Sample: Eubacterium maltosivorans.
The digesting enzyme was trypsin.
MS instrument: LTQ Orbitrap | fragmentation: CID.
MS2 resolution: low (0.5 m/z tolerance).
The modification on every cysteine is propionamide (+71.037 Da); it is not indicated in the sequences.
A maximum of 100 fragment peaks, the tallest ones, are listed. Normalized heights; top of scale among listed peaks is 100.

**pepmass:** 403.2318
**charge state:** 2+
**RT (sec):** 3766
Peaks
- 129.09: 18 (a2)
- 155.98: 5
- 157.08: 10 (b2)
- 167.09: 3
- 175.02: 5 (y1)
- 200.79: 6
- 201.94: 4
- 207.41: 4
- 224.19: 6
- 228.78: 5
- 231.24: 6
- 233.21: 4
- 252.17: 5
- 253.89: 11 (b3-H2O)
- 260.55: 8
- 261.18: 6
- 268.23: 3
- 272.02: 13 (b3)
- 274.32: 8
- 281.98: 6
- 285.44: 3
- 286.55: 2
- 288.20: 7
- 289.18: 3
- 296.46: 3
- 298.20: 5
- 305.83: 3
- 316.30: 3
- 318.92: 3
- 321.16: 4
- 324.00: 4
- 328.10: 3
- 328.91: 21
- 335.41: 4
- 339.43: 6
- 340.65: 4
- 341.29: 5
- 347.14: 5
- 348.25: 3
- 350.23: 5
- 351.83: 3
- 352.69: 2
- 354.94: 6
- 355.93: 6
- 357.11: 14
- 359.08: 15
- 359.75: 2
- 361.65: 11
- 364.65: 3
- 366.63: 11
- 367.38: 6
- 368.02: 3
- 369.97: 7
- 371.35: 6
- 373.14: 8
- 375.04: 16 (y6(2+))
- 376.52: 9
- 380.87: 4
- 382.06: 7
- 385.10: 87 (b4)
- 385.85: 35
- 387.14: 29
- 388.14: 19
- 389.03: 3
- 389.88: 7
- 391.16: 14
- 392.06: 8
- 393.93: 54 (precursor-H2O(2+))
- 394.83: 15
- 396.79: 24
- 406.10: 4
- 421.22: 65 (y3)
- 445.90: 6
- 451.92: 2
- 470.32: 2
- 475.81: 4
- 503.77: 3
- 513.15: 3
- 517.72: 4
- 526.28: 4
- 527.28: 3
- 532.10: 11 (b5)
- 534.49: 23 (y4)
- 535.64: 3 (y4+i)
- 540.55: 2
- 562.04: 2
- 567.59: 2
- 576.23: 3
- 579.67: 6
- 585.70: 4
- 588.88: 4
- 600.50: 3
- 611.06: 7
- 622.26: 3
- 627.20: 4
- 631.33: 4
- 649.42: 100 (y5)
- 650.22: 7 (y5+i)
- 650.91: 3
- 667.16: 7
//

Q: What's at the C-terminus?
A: R, arginine.

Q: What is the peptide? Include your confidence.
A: GVDIFVR, 99%

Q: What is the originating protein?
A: Ferrous iron transport protein A (CPZ25_006115, A0A4P9C624), residues 36 to 42.

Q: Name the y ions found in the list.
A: y1, y3, y4, y5 and y6.

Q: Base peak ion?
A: The peak at m/z 649.42 belongs to y5, i.e. the last 5 residues (DIFVR), charge 1+.